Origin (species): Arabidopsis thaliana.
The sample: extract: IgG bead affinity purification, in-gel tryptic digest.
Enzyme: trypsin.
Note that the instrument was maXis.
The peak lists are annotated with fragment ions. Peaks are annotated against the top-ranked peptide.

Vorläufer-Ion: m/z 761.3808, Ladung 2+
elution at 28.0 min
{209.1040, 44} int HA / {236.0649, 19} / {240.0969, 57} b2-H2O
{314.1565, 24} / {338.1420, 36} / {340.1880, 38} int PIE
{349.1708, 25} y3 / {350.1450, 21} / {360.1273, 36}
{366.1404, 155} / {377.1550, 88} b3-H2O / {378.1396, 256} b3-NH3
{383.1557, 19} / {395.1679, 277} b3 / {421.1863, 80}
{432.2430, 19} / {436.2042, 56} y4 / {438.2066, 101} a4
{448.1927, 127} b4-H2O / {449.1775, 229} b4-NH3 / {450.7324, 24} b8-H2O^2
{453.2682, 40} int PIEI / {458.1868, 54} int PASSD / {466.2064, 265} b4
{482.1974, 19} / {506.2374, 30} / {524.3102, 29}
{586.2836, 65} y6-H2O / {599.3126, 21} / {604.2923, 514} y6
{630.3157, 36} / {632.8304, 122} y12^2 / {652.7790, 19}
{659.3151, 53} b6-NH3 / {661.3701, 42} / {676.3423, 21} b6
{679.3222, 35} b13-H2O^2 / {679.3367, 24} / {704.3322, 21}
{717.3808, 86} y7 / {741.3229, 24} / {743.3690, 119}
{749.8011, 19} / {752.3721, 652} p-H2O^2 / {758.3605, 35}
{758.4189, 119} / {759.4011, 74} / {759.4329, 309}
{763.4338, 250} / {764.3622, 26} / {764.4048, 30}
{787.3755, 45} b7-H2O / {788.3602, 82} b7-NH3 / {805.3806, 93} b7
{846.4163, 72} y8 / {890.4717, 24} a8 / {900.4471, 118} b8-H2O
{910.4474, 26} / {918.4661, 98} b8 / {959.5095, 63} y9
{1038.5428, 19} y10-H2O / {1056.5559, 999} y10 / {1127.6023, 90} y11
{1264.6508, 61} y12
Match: QEHAPIEIPASSDK [near certain]
Modified residues: none; Theoretical neutral mass: 1520.7471 Da; Bonds covered: 9 of 13; Measured neutral mass: 1520.747 Da